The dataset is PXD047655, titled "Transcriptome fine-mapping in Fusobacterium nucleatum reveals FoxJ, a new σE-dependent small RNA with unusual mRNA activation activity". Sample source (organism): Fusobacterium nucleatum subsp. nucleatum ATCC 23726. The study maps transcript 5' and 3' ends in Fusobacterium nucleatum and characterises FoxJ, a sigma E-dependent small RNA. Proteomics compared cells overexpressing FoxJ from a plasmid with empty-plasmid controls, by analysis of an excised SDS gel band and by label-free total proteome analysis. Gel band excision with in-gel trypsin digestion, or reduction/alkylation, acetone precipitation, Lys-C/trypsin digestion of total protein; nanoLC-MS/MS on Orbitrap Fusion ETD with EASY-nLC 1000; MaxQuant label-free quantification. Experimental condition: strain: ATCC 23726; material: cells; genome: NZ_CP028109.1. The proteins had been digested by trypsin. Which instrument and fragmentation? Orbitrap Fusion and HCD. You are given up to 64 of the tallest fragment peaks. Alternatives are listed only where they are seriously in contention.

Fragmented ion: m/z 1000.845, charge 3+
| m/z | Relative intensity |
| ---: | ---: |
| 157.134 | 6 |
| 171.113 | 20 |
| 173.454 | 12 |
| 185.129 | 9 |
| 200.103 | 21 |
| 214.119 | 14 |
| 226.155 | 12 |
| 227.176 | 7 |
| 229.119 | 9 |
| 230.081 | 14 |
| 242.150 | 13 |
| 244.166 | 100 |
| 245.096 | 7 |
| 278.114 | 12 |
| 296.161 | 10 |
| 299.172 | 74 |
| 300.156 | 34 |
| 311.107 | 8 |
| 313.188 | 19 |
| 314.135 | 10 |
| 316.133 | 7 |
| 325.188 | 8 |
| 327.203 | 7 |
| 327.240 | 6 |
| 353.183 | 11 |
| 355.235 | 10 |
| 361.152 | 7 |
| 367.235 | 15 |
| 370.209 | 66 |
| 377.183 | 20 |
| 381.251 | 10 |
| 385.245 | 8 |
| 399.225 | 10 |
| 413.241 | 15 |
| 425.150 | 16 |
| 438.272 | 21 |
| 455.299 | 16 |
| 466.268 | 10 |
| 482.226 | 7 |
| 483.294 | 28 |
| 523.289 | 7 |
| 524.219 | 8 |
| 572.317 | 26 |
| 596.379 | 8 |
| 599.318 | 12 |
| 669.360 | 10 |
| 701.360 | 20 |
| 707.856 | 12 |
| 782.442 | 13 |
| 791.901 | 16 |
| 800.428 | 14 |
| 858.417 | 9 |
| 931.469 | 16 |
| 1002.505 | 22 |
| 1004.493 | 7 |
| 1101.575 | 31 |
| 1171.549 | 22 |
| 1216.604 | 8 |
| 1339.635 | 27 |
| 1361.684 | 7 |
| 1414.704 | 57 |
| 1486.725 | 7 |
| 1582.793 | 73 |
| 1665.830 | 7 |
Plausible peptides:
1. GIQALLDAIVNYM(ox)PAPTDVAMVEGRDPK, high
Monoisotopic mass: 2999.5096 Da | Explained intensity: 80% | Cleavages seen: 16 of 27 | Species: Fusobacterium nucleatum | Order taken from the database: G1-I2, D7-A8, I9-M13, P14-A15, P16-T17, G24-D26, P27-K28
Labelled peaks: 157.134: int AL-CO, 171.113: b2, 185.129: int AL, 200.103: int QA, 214.119: int VN, 226.155: y2-H2O, 227.176: int LL, 229.119: int LD, 242.150: int IQ, 244.166: y2, 245.096: int M(ox)P, 278.114: int NY, 299.172: b3, 300.156: int LDA, 311.107: int YM(ox), 313.188: int IQA, 314.135: int PTD, 316.133: int M(ox)PA, 327.203: int IVN, 353.183: b4-NH3, 370.209: b4, 377.183: int VNY, 399.225: int DAIV, 413.241: int ALLD, 425.150: int NYM(ox), 455.299: a5, 466.268: b5-NH3, 482.226: int PAPTD, 483.294: b5, 524.219: int VNYM(ox), 572.317: y5, 596.379: b6, 701.360: y6, 707.856: y13++, 782.442: b8, 791.901: y15++, 800.428: y7, 931.469: y8, 1002.505: y9, 1101.575: y10, 1216.604: y11, 1414.704: y13, 1582.793: y15, 1665.830: y16-CH4SO